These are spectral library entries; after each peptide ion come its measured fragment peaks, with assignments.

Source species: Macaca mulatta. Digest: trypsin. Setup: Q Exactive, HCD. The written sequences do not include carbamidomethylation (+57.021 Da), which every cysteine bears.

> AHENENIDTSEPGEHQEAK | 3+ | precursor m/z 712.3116
(102.055;14) [E immonium]
(102.065;8)
(106.002;7)
(110.072;10) [H immonium]
(129.102;10) [y1-H2O]
(138.055;9)
(138.325;7)
(145.049;9)
(147.112;9) [y1]
(163.552;7)
(171.075;7)
(181.109;11) [a2]
(192.077;8)
(209.103;47) [b2]
(218.149;13) [y2]
(324.564;7)
(338.145;12) [b3]
(409.158;10)
(448.216;97) [y8²⁺]
(512.725;14) [b9²⁺]
(581.223;8) [b5]
(678.274;9)
(695.274;47) [b6]
(808.351;36) [b7]
(895.430;100) [y8]
(896.421;45)
(923.391;10) [b8]
(1302.464;8)
(1699.224;10)
(1721.564;10)
(1737.346;10)
(2013.746;9)
Conf.: high, 99%

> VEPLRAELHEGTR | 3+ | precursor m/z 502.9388
(102.055;8) [E immonium]
(110.072;35) [H immonium]
(129.102;33)
(130.086;4)
(136.076;40)
(145.097;2)
(147.044;4)
(147.113;9)
(169.133;6)
(175.119;6) [y1]
(183.113;9)
(186.124;7)
(197.128;3)
(201.123;47) [a2]
(212.103;4)
(225.098;5)
(229.118;22) [b2]
(233.128;7)
(261.123;4)
(262.140;5)
(292.140;3)
(300.148;6) [y5²⁺]
(333.189;8) [y3]
(356.691;5) [y6²⁺]
(372.132;3)
(391.208;3)
(413.692;2)
(421.228;2)
(422.205;68)
(424.183;2)
(426.902;35) [y11³⁺]
(449.226;4)
(459.721;2)
(462.231;11) [y4]
(464.243;4)
(470.250;2)
(472.278;10)
(486.255;4)
(493.759;9)
(563.295;17)
(567.323;3) [int PLRAE]
(591.322;4) [y10²⁺]
(596.316;2)
(599.290;3) [y5]
(630.838;2) [y11-H2O²⁺]
(631.337;9) [y11-NH3²⁺]
(632.304;6)
(639.849;100) [y11²⁺]
(680.408;3) [int PLRAEL]
(695.365;2) [y12-H2O²⁺]
(695.862;3) [y12-NH3²⁺]
(697.298;3)
(704.372;12) [y12²⁺]
(717.345;2)
(735.378;8)
(746.348;17)
(780.420;7)
(795.433;3) [b7]
(834.448;4)
(843.403;18)
(867.459;12)
(877.434;3)
(908.526;3) [b8]
(1125.578;4)
Conf.: high, 99%

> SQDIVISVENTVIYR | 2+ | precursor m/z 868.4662
(105.066;24)
(110.072;11)
(119.082;10)
(120.081;36)
(126.055;15)
(129.102;25)
(136.076;44) [Y immonium]
(159.112;10) [int SV-CO]
(173.129;7) [int IS-CO]
(175.119;31) [y1]
(187.107;11) [int SV]
(201.123;7) [int IS]
(204.089;8)
(216.098;39) [b2]
(227.103;9)
(229.119;10) [int DI]
(249.199;8)
(262.085;8)
(291.455;6)
(295.908;8)
(314.097;9) [b3-NH3]
(328.186;13) [int DIV]
(331.124;100) [b3]
(341.178;11)
(416.212;32) [a4]
(444.209;45) [b4]
(451.266;9) [y3]
(502.395;8)
(515.283;8) [a5]
(543.279;15) [b5]
(565.271;13)
(566.366;23)
(695.372;16)
(706.381;12)
(727.388;12)
(759.736;10)
(760.063;12)
(760.408;10)
(894.464;31) [y7]
(922.400;9)
(936.991;9)
(993.508;9)
(1042.045;8)
(1053.487;10)
(1080.570;89) [y9]
(1085.571;11)
(1176.588;8)
(1193.660;58) [y10]
(1274.729;9)
(1292.711;44) [y11]
(1405.774;9)
(1558.496;8)
Conf.: high, 99%

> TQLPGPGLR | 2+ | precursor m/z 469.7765
(102.056;2)
(110.072;12)
(115.087;3)
(119.082;22)
(120.081;27)
(129.103;19)
(130.087;2)
(131.118;16)
(136.076;53)
(147.113;6)
(155.082;3)
(158.093;3) [y1-NH3]
(159.112;6)
(175.119;23) [y1]
(183.113;6)
(185.166;3)
(186.088;2)
(195.077;14)
(201.123;9)
(202.119;2) [a2]
(212.103;5) [b2-H2O]
(225.098;2)
(230.114;100) [b2]
(230.149;4)
(235.120;2)
(246.156;12)
(249.160;25)
(272.173;5)
(277.154;2)
(298.678;12) [y6²⁺]
(331.209;2)
(343.197;9) [b3]
(345.225;6) [y3]
(355.215;5)
(378.686;3)
(387.692;8)
(438.195;3)
(438.711;20)
(442.280;2) [y4]
(446.231;3)
(451.704;2)
(459.724;9)
(460.218;16)
(460.286;5)
(461.290;8)
(559.352;2)
(560.359;6)
(565.237;2)
(583.238;7)
(596.255;3)
(596.352;99) [y6]
(600.268;3)
(601.258;8)
(646.365;6)
(647.364;8)
(660.406;7)
(661.290;10)
(661.407;16)
(662.302;2)
(663.307;4)
(694.385;7)
(709.434;25) [y7]
(823.432;7)
(914.481;37)
Conf.: fairly high, 95%